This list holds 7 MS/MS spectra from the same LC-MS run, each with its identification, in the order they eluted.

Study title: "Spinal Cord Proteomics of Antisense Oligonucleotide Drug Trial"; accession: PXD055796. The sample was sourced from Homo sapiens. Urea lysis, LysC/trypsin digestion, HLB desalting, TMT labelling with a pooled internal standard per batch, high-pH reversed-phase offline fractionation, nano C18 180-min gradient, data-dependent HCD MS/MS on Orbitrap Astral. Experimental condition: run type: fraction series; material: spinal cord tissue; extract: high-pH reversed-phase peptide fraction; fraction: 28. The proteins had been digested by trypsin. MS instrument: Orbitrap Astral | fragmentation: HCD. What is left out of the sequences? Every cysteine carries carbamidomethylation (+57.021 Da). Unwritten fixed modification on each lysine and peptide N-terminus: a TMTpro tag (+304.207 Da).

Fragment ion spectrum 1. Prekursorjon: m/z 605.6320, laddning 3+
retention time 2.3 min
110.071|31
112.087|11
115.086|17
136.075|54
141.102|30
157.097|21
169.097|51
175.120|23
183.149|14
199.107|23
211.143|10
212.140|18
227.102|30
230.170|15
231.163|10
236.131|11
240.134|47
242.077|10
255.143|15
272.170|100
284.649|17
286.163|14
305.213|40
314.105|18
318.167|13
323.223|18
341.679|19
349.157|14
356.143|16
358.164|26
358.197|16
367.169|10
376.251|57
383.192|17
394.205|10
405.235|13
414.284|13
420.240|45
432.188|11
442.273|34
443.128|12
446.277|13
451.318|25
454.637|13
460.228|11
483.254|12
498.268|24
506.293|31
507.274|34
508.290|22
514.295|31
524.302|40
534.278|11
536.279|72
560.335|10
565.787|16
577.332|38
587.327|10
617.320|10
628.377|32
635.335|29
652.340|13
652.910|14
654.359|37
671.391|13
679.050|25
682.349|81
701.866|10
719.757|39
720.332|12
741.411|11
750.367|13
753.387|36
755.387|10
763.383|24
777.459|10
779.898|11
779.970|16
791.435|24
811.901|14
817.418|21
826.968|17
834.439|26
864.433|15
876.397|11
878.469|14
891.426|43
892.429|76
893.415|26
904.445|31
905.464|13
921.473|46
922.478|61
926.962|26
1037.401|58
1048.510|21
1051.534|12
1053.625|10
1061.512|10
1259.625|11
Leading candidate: ACPEEPAAPSPEPR picked at isotope +3
Certainty: probable
Modifications: only the fixed ones | Elemental formula: C71[13C]7H123N19[15N]2O26S | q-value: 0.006 | Observed mass: 1813.874 Da (M+3 peak)
Fragment ions:
- y2, 272.170
- y6, 682.349
- b5 isotope, 892.429
- b2, 536.279
- y9 isotope, 922.478
- b1, 376.251
- internal-PAA, 240.134
- y9, 921.473
- b5, 891.426
- tag ion, 305.213
- y7, 753.387
- y9-NH3, 904.445
- y4, 498.268
- y1, 175.120
- a2, 508.290
- y6++, 341.679
- internal-PEE, 356.143
- y2-NH3, 255.143
- Imm-R-NH3, 112.087

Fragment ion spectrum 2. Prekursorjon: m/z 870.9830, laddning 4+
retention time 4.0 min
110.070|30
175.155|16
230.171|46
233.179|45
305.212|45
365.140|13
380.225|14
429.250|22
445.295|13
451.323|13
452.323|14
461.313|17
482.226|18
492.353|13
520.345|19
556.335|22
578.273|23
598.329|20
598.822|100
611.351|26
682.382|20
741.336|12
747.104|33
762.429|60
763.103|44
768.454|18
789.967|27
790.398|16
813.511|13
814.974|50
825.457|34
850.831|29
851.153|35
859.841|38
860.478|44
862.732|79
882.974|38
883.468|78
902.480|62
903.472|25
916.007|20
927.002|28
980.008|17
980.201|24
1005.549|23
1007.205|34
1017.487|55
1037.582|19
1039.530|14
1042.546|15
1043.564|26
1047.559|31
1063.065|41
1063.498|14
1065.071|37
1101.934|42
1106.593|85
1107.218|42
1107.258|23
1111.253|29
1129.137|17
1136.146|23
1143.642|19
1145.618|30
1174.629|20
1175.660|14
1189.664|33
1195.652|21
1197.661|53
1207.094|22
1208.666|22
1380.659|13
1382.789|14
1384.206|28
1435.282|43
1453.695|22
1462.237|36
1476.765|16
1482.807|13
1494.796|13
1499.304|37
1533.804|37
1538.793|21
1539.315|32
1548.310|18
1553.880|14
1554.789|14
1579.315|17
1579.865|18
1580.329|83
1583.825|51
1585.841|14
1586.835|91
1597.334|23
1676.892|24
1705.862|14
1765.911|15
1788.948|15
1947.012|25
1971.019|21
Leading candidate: RPMGQMKPDDSKPPVYGACK picked at isotope +2
Certainty: probable
Modifications: only the fixed ones | Elemental formula: C128[13C]28H256N32[15N]8O41S3 | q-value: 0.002 | Observed mass: 3479.903 Da (M+2 peak)
Fragment ions:
- b10++ isotope, 883.468
- y5, 902.480
- b10++, 882.974
- b9++, 825.457
- y2, 611.351
- b6, 1005.549
- y8, 1195.652
- y3, 682.382
- y8++, 598.329
- b1, 461.313
- y1, 451.323

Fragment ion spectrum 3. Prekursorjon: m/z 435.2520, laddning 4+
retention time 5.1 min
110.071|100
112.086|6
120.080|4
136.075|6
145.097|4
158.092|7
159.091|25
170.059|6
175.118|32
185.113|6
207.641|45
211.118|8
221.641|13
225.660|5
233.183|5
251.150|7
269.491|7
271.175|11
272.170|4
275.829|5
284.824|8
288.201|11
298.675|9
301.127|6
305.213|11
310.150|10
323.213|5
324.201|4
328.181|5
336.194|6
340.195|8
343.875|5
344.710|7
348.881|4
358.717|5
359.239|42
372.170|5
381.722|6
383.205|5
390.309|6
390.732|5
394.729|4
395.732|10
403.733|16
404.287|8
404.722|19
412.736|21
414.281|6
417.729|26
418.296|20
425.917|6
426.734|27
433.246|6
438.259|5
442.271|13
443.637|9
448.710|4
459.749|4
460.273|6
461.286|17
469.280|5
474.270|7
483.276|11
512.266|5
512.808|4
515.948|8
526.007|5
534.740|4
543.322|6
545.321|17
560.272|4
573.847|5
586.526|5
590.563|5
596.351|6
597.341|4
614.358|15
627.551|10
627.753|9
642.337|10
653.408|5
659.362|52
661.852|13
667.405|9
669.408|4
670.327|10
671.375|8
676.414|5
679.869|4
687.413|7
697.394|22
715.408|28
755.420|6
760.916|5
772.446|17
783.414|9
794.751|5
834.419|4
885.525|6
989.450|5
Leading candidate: HTATHLLNWALR picked at isotope +1
Certainty: secure
Modifications: only the fixed ones | Elemental formula: C73[13C]7H126N22[15N]2O19 | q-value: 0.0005 | Observed mass: 1736.979 Da (M+1 peak)
Fragment ions:
- Imm-H, 110.071
- y5, 659.362
- y3, 359.239
- y1, 175.118
- b4, 715.408
- b5++, 426.734
- b5-H2O++, 417.729
- Imm-W, 159.091
- b4-H2O, 697.394
- y4, 545.321
- y6, 772.446
- b3, 614.358
- b1, 442.271
- b1++, 221.641
- y2-NH3, 271.175
- b6++, 483.276
- y2, 288.201
- tag ion, 305.213
- internal-ATH, 310.150
- y5-NH3, 642.337
- b3-H2O++, 298.675
- b5+++, 284.824
- y1-NH3, 158.092
- a4, 687.413
- internal-HL, 251.150
- b6-H2O++, 474.270
- internal-NW, 301.127
- b2, 543.322
- b3-H2O, 596.351
- Imm-R-NH3, 112.086
- y6-NH3, 755.420
- y7, 885.525
- a1, 414.281
- b2++, 272.170

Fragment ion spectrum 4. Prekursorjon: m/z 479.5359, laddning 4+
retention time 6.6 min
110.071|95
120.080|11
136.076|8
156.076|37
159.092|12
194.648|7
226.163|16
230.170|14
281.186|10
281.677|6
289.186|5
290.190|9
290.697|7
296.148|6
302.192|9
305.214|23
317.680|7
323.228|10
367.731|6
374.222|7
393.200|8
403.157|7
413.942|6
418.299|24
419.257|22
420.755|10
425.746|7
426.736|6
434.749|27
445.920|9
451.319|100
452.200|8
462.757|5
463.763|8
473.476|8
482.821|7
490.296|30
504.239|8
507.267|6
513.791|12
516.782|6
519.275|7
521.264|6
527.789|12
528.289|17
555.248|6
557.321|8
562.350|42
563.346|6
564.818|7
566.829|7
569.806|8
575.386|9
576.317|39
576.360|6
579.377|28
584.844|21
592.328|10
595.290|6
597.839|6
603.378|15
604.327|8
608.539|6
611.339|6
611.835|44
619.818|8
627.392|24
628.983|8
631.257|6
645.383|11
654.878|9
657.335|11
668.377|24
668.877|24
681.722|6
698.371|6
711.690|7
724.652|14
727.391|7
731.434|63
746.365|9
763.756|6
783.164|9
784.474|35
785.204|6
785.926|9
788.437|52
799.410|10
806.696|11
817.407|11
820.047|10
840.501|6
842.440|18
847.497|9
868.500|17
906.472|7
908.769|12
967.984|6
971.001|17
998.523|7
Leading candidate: NALQHWPALQK picked at isotope +1
Certainty: secure
Modifications: only the fixed ones | Elemental formula: C76[13C]14H142N20[15N]4O21 | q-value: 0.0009 | Observed mass: 1914.114 Da (M+1 peak)
Fragment ions:
- y1, 451.319
- Imm-H, 110.071
- b4, 731.434
- b8++, 611.835
- y2-NH3, 562.350
- b7++, 576.317
- b2, 490.296
- y2, 579.377
- b5++, 434.749
- b9++ isotope, 668.877
- b9++, 668.377
- tag ion, 305.214
- b1, 419.257
- b5, 868.500
- b6++ isotope, 528.289
- y1++, 226.163
- b3, 603.378
- b6++, 527.789
- Imm-W, 159.092
- a3, 575.386
- y2++, 290.190
- internal-QHW, 452.200
- b6-NH3++, 519.275
- b5-H2O++, 425.746
- y2-NH3++, 281.677
- a5, 840.501

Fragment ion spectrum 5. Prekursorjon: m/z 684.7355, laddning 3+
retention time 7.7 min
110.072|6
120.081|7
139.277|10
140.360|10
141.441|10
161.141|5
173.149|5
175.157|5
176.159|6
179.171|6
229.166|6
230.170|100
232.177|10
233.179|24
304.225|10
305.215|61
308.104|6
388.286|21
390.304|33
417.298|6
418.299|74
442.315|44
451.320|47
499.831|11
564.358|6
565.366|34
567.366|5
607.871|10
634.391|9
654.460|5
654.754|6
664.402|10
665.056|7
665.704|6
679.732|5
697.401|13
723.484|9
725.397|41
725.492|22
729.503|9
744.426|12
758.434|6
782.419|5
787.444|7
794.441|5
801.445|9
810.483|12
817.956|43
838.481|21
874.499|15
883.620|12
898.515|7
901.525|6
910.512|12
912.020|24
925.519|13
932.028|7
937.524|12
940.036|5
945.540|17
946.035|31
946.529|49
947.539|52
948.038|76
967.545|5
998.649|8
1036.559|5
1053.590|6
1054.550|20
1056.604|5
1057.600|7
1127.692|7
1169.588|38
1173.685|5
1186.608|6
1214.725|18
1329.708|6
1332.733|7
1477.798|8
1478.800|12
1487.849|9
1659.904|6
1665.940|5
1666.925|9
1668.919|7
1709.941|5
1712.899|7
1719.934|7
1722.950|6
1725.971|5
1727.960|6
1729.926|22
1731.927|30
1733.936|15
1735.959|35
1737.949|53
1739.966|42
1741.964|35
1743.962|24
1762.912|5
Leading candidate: LFCLSEDKK
Certainty: secure
Modifications: only the fixed ones | Elemental formula: C74[13C]21H157N15[15N]6O25S | Precursor error: -2.9 ppm | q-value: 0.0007 | Observed mass: 2051.185 Da
Fragment ions:
- b1, 418.299
- tag ion, 305.215
- y1, 451.320
- y2++, 442.315
- y8++, 817.956
- b3, 725.397
- b7, 1169.588
- b2, 565.366
- a1, 390.304
- b4, 838.481
- b6, 1054.550
- y5, 1214.725
- b5, 925.519
- a3, 697.401
- a4, 810.483
- y7++, 744.426
- y2, 883.620
- y3++, 499.831
- y6++, 664.402
- y5++, 607.871
- b8++, 801.445
- y7, 1487.849
- y3, 998.649
- Imm-F, 120.081
- y4, 1127.692

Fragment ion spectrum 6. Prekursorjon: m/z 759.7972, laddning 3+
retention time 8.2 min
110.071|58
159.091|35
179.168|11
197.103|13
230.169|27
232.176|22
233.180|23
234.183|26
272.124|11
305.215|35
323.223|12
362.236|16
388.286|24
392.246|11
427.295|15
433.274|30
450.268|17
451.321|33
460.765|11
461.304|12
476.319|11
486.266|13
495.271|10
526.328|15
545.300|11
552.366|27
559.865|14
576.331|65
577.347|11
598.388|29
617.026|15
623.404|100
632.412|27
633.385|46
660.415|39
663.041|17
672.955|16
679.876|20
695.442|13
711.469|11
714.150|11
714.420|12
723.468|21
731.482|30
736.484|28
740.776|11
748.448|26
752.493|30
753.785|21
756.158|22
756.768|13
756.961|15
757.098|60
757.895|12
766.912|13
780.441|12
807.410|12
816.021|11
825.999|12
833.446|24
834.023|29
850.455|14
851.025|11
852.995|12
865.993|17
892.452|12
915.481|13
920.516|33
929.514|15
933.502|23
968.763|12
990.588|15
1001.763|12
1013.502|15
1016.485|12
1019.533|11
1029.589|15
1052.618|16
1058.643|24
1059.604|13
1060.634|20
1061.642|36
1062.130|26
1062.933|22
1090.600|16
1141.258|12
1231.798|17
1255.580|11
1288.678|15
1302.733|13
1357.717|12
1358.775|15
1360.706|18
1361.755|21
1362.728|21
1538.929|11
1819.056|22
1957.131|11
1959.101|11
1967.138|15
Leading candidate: GVDAQGTLSKIFK picked at isotope +1
Certainty: probable
Modifications: only the fixed ones | Elemental formula: C85[13C]21H177N19[15N]6O28 | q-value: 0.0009 | Observed mass: 2276.370 Da (M+1 peak)
Fragment ions:
- b3, 576.331
- tag ion, 305.215
- y1, 451.321
- y2, 598.388
- b7, 933.502
- prec-NH3+++, 753.785
- b1, 362.236
- b7-H2O, 915.481
- b2, 461.304
- y10++, 851.025
- y3, 711.469

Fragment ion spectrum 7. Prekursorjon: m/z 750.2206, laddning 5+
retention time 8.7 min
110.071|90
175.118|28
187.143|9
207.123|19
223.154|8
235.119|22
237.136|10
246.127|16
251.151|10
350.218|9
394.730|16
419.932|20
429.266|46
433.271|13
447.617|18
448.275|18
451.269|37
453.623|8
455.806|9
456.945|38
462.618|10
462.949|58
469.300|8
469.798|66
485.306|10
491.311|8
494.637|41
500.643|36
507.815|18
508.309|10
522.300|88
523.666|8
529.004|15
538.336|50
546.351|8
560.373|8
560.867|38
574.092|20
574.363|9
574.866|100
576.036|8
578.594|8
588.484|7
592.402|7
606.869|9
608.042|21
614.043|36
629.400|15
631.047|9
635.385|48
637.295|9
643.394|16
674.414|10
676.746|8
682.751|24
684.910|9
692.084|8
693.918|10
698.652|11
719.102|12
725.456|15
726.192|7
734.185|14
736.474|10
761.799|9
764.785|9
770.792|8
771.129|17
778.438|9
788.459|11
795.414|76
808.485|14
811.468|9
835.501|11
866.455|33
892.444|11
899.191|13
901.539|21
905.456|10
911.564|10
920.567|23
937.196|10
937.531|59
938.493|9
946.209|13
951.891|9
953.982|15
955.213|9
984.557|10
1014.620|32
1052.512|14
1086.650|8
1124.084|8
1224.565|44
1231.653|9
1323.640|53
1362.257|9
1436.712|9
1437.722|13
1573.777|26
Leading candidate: SNKPIHTIILNPHVHLVGDDAACIAYIR picked at isotope +1
Certainty: secure
Modifications: only the fixed ones | Elemental formula: C156[13C]14H275N43[15N]4O45S | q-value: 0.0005 | Observed mass: 3746.067 Da (M+1 peak)
Fragment ions:
- b5++, 574.866
- Imm-H, 110.071
- y4, 522.300
- y6, 795.414
- b3++, 469.798
- b20+++ isotope, 937.531
- b7+++, 462.949
- y12, 1323.640
- b9+++, 538.336
- y5, 635.385
- b6+++, 429.266
- y11, 1224.565
- y3, 451.269
- b11+++, 614.043
- b8+++, 500.643
- y7, 866.455
- y1, 175.118
- y14, 1573.777
- b11++, 920.567
- internal-PH, 235.119
- internal-PH-CO, 207.123
- b15+++ isotope, 771.129
- b6++, 643.394
- y17++, 953.982
- b16+++, 808.485
- y9, 1052.512
- y13 isotope, 1437.722
- b22+++, 984.557
- b11-H2O++, 911.564
- b20+++, 937.196
- b7++, 693.918
- y16++, 905.456
- internal-IH, 251.151
- b7-H2O++, 684.910
- internal-VHL, 350.218
- y13, 1436.712
- internal-IH-CO, 223.154
- b10+++, 576.036
- y20++, 1124.084
- b13+++, 692.084
- b15+++, 770.792